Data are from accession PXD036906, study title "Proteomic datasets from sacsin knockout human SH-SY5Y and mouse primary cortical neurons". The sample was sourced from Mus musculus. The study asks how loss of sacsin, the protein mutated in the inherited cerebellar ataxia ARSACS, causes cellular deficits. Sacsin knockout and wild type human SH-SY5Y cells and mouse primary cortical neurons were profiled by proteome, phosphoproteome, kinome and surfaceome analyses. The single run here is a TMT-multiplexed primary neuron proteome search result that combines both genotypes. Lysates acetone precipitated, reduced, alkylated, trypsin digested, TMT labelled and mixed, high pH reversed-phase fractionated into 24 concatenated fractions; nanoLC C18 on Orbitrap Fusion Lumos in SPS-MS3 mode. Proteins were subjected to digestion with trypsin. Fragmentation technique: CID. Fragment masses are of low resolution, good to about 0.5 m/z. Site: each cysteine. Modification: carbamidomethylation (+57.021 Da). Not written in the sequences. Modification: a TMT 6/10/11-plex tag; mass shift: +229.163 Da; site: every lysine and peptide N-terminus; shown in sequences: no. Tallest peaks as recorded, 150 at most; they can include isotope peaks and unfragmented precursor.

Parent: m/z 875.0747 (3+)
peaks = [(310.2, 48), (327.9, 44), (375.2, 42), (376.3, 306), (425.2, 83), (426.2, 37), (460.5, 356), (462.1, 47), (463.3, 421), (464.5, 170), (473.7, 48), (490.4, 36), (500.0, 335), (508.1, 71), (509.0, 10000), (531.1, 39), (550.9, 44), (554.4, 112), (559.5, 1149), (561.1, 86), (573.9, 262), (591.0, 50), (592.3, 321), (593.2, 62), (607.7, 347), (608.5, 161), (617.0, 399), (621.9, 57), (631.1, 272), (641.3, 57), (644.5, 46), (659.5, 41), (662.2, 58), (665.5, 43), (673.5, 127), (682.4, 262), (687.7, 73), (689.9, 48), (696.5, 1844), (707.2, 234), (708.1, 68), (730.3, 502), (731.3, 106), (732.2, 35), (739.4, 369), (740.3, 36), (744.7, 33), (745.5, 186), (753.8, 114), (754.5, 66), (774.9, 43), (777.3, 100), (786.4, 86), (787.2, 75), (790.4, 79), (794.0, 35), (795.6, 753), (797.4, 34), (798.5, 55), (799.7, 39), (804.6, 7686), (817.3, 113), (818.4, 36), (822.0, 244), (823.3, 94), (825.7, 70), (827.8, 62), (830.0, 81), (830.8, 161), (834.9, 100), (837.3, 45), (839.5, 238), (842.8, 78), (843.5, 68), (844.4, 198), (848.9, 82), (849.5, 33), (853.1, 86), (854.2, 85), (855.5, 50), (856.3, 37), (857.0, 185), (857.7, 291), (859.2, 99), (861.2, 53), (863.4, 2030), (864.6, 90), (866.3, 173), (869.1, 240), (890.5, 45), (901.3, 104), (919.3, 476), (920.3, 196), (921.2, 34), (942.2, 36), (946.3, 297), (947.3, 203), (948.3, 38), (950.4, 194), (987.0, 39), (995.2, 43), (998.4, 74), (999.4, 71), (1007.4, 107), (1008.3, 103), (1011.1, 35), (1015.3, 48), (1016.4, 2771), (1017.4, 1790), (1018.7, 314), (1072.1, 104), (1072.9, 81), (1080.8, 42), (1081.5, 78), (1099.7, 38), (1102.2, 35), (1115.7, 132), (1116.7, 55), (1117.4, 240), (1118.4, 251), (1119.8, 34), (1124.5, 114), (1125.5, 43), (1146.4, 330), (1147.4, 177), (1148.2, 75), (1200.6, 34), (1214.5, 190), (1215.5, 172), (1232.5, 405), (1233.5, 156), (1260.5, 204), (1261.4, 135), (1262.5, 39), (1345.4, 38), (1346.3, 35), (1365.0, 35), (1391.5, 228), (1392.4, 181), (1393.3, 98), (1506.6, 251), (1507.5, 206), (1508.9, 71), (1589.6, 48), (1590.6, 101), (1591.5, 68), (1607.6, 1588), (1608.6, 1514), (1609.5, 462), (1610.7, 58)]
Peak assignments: y7^2 509.0, b13^2 804.6, y7 1016.4, b11^2 696.5, b13 1607.6, b13+i 1608.6, y8^2 559.5, b5 730.3, y6 919.3, y2 463.3, y9 1232.5, y11^2 739.4, b9 1146.4, y3 592.3, y1 376.3, b7 946.3, y10^2 682.4, a9 1118.4, b12 1506.6, parent-H2O^3 869.1, y8 1117.4, y13^2 839.5, y4 707.2, b11 1391.5, b12+i 1507.5, b10 1260.5, y6+i 920.3, b11+i 1392.4, b9+i 1147.4, y2+i 464.5, y9+i 1233.5, b10+i 1261.4, b5+i 731.3, y4+i 708.1, y3+i 593.2
Interpretation: GNSELSEAENMDTPPDDESK
P(correct): 0.99
Modified residues: only the fixed ones | Formula: C101[13C]8H173N25[15N]2O45S | Monoisotopic mass: 2622.2009 Da | Bond coverage: 12 of 19 | Species: Mus musculus | Observed mass: 2622.202 Da | Residues the ladder does not order: G1-L5, S6-E7, A8-E9, P15-D16